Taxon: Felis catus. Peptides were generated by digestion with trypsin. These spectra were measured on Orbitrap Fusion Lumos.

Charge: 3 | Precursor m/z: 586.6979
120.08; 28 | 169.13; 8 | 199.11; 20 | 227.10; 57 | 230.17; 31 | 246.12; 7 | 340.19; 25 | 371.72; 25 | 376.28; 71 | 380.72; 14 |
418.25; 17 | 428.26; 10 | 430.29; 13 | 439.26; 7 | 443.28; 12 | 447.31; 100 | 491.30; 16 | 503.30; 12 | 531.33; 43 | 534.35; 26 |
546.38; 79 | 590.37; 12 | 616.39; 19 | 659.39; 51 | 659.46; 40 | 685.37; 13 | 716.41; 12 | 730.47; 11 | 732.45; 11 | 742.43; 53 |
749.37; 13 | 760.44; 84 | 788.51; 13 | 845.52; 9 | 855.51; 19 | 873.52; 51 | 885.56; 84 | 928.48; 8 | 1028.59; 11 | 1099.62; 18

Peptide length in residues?
The peptide is 12 residues long.

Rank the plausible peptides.
(tmt)-STLQTLPEIVAK(tmt) - firm

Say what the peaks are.
376.28 y1 | 447.31 y2 | 546.38 y3 | 659.46 y4 | 788.51 y5 | 885.56 y6 | 443.28 y6^2 | 418.25 b2 | 531.33 b3 | 659.39 b4 | 760.44 b5 | 873.52 b6 | 1099.62 b8 | 430.29 y2-NH3 | 742.43 b5-H2O | 855.51 b6-H2O | 732.45 a5 | 845.52 a6 | 199.11 internal PE-CO | 227.10 internal PE | 340.19 internal LPE | 439.26 internal PEIV | 230.17 intact tag

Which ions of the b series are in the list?
b2, b3, b4, b5, b6 and b8.